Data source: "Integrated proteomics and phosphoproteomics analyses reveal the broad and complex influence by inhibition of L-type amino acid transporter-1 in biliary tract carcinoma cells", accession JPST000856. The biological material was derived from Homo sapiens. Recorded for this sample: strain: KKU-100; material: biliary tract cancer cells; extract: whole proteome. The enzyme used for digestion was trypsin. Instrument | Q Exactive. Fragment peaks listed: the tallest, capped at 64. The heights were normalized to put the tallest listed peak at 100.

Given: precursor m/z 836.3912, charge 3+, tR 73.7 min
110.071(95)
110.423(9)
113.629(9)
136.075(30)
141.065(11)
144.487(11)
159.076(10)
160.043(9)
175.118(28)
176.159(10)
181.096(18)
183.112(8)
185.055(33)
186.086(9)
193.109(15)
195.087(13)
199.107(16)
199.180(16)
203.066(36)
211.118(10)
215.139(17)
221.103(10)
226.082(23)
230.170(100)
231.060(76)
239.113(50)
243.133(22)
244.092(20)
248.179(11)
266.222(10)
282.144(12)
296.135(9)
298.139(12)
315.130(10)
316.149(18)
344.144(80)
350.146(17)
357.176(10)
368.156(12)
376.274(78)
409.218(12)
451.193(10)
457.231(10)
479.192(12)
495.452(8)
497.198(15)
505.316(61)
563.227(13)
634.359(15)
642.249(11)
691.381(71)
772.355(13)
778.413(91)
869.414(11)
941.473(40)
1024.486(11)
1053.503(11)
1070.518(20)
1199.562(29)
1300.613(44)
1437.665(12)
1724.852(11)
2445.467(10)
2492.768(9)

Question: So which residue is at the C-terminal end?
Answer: It is lysine (K).

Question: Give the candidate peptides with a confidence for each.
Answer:
1) DDIIENAPTTHTEEYSGEEK(tmt): 99%

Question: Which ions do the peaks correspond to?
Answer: 376.274 = y1, 505.316 = y2, 634.359 = y3, 691.381 = y4, 778.413 = y5, 941.473 = y6, 1199.562 = y8, 1300.613 = y9, 231.060 = b2, 344.144 = b3, 457.231 = b4, 1053.503 = y7-NH3, 203.066 = a2, 316.149 = a3, 181.096 = internal PT-H2O, 186.086 = internal NA, 199.107 = internal PT, 211.118 = internal TH-CO, 215.139 = internal IE-CO, 221.103 = internal TH-H2O, 226.082 = internal EN-H2O, 239.113 = internal TH, 243.133 = internal IE, 244.092 = internal EN, 315.130 = internal ENA, 350.146 = internal HTE-H2O, 357.176 = internal IEN, 368.156 = internal HTE, 497.198 = internal HTEE, 110.071 = imm H, 136.075 = imm Y, 230.170 = tag ion